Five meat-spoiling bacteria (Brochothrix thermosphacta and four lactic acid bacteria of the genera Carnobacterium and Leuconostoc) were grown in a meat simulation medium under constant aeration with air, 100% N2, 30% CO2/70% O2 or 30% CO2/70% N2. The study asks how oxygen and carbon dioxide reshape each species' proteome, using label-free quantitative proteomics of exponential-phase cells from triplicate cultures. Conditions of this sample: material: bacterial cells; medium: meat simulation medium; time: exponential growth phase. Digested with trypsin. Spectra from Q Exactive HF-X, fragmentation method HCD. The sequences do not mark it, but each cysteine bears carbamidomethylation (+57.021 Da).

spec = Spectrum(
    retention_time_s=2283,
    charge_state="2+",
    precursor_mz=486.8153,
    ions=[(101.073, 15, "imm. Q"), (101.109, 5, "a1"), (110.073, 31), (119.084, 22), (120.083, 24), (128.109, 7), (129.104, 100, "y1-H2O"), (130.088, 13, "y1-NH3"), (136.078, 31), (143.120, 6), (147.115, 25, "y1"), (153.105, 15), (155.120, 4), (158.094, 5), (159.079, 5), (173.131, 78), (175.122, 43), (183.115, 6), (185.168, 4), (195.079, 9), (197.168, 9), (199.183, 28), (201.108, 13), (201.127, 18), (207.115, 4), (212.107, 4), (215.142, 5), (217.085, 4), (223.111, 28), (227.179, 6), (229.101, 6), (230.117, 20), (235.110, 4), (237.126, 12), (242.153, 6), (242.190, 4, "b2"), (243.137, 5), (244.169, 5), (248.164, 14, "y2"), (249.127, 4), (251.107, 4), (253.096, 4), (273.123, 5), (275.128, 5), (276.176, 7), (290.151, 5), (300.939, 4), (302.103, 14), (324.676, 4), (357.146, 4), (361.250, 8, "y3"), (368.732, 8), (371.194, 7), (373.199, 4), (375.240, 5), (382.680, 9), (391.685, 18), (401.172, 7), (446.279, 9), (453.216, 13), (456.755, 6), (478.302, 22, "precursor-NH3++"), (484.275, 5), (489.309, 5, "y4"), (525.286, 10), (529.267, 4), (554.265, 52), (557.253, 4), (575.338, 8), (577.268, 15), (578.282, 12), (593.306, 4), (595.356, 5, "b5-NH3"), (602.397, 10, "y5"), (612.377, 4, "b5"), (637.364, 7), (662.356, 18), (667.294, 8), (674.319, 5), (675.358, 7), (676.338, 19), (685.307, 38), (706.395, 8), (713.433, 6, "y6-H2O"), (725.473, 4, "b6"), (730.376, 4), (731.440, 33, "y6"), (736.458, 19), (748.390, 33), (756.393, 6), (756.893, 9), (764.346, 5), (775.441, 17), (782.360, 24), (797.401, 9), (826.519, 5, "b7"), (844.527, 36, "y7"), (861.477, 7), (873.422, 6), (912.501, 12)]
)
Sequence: KLELQLTK [fairly confident, 90%]
Elemental formula: C44H81N11O13
Explained intensity: 24%
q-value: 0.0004
Source protein: Magnesium transporter (CKN69_12575, A0A2R8A1N5)
Residues: 162-169
Organism: Carnobacterium divergens
Neutral mass: 971.616 Da
Probable co-eluting peptide: FKDADVPMTYDR (3+), giving 175.122 = y1, 276.176 = b2, 290.151 = y2, 453.216 = y3, 554.265 = y4, 577.268 = b5, 676.338 = b6, 685.307 = y5, 782.360 = y6